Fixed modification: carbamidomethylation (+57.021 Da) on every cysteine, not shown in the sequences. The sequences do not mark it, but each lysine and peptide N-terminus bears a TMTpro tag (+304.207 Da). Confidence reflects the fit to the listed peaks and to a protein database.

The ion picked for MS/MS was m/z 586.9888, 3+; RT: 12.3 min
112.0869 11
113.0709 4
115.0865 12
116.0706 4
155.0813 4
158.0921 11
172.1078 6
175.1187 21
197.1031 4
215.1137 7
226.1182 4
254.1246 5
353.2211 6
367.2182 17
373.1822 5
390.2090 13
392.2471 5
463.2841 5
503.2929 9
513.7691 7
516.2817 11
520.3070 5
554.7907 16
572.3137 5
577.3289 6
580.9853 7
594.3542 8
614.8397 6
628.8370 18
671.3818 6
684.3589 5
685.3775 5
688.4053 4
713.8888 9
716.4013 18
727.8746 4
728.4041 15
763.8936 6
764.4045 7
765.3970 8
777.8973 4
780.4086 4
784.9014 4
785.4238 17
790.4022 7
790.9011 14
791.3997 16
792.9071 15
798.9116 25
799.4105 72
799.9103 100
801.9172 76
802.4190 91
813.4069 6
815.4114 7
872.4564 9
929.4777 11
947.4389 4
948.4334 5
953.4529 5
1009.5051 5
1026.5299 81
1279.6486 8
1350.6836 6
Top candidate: SAGGRPGSGPQLGTGR
P(correct): 99%
Modifications: only the fixed ones
Elemental formula: C66[13C]7H124N24[15N]2O24
Calculated mass: 1757.9457 Da
Precursor error: -0.7 ppm
Matched intensity: 38%
Cleavages seen: 13 of 15
From protein: PDZ domain-containing protein GIPC1 (GIPC1, O14908)
Species: Homo sapiens
Order not fixed by the main ion series: P10-Q11, T14-G15
Assignments: 175.12 -> y1 +R; 390.21 -> y4 +GTG; 503.29 -> y5 +L; 728.40 -> y7 +PQ; 785.42 -> y8 +G; 872.46 -> y9 +S; 929.48 -> y10 +G; 1026.53 -> y11 +P; 513.77 -> y11^2; 684.36 -> y15^2; 392.25 -> b1 +S; 463.28 -> b2 +A; 520.31 -> b3 +G; 577.33 -> b4 +G; 367.22 -> b5^2 +R; 516.28 -> b9^2; 628.84 -> b11^2 +PQ; 685.38 -> b12^2 +L; 713.89 -> b13^2 +G; 158.09 -> y1-NH3; 215.11 -> y2-NH3; 373.18 -> y4-NH3; 1009.51 -> y11-NH3; 1279.65 -> y14-NH3; 1350.68 -> y15-NH3; 716.40 -> b5-NH3; 580.99 -> p-H2O^3; 112.09 -> R-NH3 immonium

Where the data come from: In terms of species, the sample is from Homo sapiens. Experimental condition: material: cells. Peptides were produced with trypsin as the protease. These are HCD spectra.